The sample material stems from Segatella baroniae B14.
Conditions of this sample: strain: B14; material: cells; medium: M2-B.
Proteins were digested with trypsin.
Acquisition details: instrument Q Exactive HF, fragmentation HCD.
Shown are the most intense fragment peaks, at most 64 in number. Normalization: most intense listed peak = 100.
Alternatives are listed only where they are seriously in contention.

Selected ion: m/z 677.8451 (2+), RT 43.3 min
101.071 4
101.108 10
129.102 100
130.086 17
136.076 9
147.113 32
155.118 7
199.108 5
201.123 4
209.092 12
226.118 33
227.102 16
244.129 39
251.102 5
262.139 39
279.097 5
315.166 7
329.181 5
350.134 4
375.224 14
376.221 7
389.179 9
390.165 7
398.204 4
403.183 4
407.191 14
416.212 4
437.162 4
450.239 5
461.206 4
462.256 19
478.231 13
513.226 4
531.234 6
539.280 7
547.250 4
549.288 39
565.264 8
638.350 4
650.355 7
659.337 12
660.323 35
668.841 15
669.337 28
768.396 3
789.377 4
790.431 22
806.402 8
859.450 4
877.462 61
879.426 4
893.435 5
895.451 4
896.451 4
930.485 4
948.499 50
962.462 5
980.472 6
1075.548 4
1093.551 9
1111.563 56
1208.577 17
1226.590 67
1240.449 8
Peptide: KDYASLQSSLDK [99%]
Modifications: none
Elemental formula: C58H95N15O22
Calculated monoisotopic mass: 1353.6776 Da
Share of listed intensity explained: 86%
Bonds covered: 10 of 11
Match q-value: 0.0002
Protein: OmpA family protein (PBR_0350, D8DY01)
Protein's organism: Segatella baroniae
Observed mass: 1353.676 Da
Order not shown by the fragments: L6-Q7
Fragment annotation: 101.071 is imm. Q; 101.108 is a_1; 129.102 is y_1-H2O; 130.086 is y_1-NH3; 136.076 is imm. Y; 147.113 is y_1; 201.123 is internal-SL; 226.118 is b_2-H2O; 227.102 is b_2-NH3; 244.129 is b_2; 251.102 is internal-DY-CO; 262.139 is y_2; 279.097 is internal-DY; 329.181 is internal-SLQ; 350.134 is internal-DYA; 375.224 is y_3; 389.179 is b_3-H2O; 390.165 is b_3-NH3; 403.183 is internal-SSLD; 407.191 is b_3; 416.212 is internal-SLQS; 461.206 is b_4-NH3; 462.256 is y_4; 478.231 is b_4; 547.250 is b_5-H2O; 549.288 is y_5; 565.264 is b_5; 659.337 is y_6-H2O; 668.841 is prec-H2O++; 669.337 is prec-NH3++; 789.377 is b_7-NH3; 790.431 is y_7; 806.402 is b_7; 859.450 is y_8-H2O; 877.462 is y_8; 893.435 is b_8; 930.485 is y_9-H2O; 948.499 is y_9; 962.462 is b_9-H2O; 980.472 is b_9; 1075.548 is b_10-H2O; 1093.551 is b_10; 1111.563 is y_10; 1208.577 is b_11; 1226.590 is y_11